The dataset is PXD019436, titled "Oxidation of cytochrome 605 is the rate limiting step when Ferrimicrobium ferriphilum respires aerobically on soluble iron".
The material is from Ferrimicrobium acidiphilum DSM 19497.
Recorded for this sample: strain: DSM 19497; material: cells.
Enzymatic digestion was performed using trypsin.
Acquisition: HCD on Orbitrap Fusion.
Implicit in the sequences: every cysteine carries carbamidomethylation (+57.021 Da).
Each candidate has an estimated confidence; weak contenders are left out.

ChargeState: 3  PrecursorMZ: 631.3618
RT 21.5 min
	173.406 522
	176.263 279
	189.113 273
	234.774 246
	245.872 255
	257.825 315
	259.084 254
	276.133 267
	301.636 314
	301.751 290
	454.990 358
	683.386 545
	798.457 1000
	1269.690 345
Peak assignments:
  798.457 y(8)
  683.386 b(7)
Assignment: VRDVGGVIQVAPSKGPGQK - 60% / another sequence or form - 40%
Neutral mass: 1891.064 Da